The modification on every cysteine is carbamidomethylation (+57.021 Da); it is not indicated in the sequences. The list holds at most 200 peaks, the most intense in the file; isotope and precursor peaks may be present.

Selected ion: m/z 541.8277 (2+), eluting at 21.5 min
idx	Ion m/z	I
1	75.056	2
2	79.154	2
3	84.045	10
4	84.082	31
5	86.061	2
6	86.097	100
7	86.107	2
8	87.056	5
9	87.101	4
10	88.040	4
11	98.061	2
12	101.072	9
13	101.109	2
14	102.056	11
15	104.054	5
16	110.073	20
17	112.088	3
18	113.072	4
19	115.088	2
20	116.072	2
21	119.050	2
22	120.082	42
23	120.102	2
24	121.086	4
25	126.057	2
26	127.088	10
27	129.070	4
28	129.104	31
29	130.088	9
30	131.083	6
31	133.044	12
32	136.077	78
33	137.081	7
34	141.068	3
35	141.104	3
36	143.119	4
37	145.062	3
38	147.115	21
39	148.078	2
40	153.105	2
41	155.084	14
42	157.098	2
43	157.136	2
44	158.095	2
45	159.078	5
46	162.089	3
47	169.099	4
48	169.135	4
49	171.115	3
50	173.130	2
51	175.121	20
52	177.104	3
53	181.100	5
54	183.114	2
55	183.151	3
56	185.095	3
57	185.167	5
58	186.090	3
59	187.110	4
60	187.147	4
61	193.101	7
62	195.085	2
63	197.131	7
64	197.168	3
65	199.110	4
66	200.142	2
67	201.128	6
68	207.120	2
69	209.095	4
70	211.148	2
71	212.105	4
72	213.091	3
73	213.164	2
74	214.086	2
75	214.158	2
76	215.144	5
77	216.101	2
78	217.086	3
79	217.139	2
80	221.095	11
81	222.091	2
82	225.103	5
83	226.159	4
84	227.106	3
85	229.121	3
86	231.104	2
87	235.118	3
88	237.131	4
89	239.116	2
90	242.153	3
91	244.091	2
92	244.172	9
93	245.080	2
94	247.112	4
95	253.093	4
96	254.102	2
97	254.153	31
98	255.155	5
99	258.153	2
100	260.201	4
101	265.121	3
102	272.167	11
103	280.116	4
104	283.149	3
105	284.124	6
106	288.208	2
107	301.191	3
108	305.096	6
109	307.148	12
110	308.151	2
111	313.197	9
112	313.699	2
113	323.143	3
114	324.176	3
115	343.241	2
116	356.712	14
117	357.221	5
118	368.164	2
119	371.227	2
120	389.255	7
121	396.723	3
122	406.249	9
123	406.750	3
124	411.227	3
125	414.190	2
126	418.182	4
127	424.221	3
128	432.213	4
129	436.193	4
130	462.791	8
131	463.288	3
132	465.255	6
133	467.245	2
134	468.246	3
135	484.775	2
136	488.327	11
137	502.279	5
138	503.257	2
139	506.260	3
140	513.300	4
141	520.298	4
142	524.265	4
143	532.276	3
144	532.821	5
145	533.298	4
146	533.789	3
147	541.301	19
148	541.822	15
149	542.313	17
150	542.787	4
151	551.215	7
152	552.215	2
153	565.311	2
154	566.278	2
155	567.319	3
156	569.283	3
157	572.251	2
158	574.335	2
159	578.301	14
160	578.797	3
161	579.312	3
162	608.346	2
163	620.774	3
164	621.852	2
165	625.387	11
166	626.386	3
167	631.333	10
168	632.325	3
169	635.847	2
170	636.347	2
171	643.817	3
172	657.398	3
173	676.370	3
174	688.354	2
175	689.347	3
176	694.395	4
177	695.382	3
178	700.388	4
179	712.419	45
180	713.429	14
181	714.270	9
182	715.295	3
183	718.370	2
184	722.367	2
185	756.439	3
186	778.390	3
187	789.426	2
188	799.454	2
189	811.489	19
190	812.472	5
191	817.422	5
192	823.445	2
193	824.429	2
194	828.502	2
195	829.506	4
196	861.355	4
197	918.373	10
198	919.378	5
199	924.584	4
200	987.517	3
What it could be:
1) GTLVSHVTLR (0.99)
Chemical formula: C47H83N15O14 | Calculated mass: 1081.6244 Da | Share of listed intensity explained: 32% | Bonds covered: 8 of 9 | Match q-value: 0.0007 | Taxon: Homo sapiens | Stretches of unproven order: G1-T2
Fragment assignments: Imm-L/I = 86.097; Imm-L/I+i = 87.101; Imm-H = 110.073; Imm-R-17 = 112.088; a2 = 131.083; b2-18 = 141.068; y1-17 = 158.095; b2 = 159.078; y1 = 175.121; a3 = 244.172; b3-18 = 254.153; b3-18+i = 255.155; b3 = 272.167; y2 = 288.208; y5(2+) = 313.197; y5(2+)+i = 313.699; y6(2+) = 356.712; y3 = 389.255; y7(2+) = 406.249; y7(2+)+i = 406.750; y8(2+) = 462.791; y4 = 488.327; prec-18(2+) = 532.821; prec(2+) = 541.822; y5 = 625.387; y5+i = 626.386; b7 = 694.395; y6 = 712.419; y6+i = 713.429; y7 = 811.489

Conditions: The sample analysed here came from Homo sapiens. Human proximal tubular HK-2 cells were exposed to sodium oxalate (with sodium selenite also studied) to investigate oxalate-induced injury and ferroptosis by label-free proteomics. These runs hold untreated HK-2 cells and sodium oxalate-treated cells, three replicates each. The sample: strain: HK-2; material: cells. The peptides come from proteins digested with trypsin. These are HCD spectra acquired on Q Exactive.